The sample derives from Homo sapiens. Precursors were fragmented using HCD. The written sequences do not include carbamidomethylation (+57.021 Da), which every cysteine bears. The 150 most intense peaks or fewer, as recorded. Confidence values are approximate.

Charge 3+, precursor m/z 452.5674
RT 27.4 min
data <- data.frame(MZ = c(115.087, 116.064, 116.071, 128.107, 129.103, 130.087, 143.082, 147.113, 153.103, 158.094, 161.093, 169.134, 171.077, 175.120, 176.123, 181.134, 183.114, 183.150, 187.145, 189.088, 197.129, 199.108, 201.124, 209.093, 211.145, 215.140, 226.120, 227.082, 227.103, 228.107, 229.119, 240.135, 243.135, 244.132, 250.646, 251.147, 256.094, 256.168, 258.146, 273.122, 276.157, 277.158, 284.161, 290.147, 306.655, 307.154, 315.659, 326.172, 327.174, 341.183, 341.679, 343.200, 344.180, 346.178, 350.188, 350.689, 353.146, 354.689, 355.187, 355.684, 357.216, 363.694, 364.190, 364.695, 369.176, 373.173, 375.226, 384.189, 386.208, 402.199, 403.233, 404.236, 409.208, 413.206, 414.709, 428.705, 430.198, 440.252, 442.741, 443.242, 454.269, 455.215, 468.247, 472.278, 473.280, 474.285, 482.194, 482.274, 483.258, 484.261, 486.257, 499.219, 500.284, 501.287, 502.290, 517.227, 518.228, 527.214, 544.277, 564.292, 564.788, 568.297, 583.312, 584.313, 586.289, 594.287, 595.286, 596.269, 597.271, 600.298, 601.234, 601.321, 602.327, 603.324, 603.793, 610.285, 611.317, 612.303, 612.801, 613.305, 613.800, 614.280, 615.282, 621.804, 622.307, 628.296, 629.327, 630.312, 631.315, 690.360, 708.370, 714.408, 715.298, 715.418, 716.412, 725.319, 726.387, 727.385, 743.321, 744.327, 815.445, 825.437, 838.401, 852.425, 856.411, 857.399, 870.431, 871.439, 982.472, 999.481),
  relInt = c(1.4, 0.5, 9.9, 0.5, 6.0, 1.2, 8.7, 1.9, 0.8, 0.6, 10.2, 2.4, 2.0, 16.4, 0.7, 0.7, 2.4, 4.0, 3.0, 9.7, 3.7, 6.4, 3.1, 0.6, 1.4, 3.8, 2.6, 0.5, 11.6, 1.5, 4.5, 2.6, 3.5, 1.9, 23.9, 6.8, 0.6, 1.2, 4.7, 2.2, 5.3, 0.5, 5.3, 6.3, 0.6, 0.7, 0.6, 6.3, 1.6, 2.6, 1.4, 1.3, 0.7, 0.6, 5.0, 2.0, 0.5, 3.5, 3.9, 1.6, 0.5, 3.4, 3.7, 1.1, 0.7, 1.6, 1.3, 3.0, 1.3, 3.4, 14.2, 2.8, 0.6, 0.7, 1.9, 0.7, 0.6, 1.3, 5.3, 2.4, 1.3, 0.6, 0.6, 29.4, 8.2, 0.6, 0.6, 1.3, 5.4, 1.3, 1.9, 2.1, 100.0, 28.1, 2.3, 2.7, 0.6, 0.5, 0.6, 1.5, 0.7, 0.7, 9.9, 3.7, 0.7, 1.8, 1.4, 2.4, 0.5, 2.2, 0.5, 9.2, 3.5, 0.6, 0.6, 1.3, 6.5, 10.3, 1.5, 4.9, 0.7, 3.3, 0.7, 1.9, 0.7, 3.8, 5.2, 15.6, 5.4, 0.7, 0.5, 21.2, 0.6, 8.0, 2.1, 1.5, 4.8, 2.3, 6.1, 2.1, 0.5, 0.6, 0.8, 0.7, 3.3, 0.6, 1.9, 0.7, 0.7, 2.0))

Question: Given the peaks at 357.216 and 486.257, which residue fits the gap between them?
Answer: Between the peaks lies a gap of 129.041, matching glutamate (E), for which the residue mass is 129.043.

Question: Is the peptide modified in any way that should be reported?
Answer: No, there is none to report.

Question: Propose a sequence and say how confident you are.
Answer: LDKEGSPEPLDR
Estimated probability: 99%
Other possibilities: n/a

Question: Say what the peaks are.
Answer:
* 175.12 = y1
* 290.15 = y2
* 403.23 = y3
* 500.28 = y4
* 250.65 = y4(2+)
* 629.33 = y5
* 726.39 = y6
* 363.69 = y6(2+)
* 870.43 = y8
* 999.48 = y9
* 564.29 = y10(2+)
* 621.80 = y11(2+)
* 229.12 = b2
* 357.22 = b3
* 486.26 = b4
* 630.31 = b6
* 315.66 = b6(2+)
* 364.19 = b7(2+)
* 856.41 = b8
* 428.71 = b8(2+)
* 158.09 = y1-NH3
* 273.12 = y2-NH3
* 386.21 = y3-NH3
* 482.27 = y4-H2O
* 483.26 = y4-NH3
* 611.32 = y5-H2O
* 708.37 = y6-H2O
* 354.69 = y6-H2O(2+)
* 852.43 = y8-H2O
* 468.25 = b4-H2O
* 612.30 = b6-H2O
* 306.66 = b6-H2O(2+)
* 838.40 = b8-H2O
* 201.12 = a2
* 183.15 = internal-PL-CO
* 199.11 = internal-PE-CO
* 209.09 = internal-PE-H2O
* 211.15 = internal-PL
* 227.10 = internal-PE
* 240.14 = internal-KE-H2O
* 244.13 = internal-DK
* 258.15 = internal-KE
* 326.17 = internal-PLD
* 373.17 = internal-DKE
* 402.20 = internal-KEGS
* 430.20 = internal-DKEG
* 455.22 = internal-EPLD
* 176.12 = y1 iso1
* 228.11 = internal-PE iso1
* 251.15 = y4(2+) iso1
* 327.17 = internal-PLD iso1
* 364.70 = b7(2+) iso1
* 404.24 = y3 iso1
* 484.26 = y4-NH3 iso1
* 501.29 = y4 iso1
* 502.29 = y4 iso2
* 613.31 = b6-H2O iso1
* 622.31 = y11(2+) iso1
* 631.32 = b6 iso1
* 727.39 = y6 iso1
* 871.44 = y8 iso1

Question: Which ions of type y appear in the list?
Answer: y1, y2, y3, y4, y5, y6, y8, y9, y10 and y11.

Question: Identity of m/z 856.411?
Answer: The annotation at m/z 856.411 is b8, which stands for the first 8 residues (LDKEGSPE), charge 1+.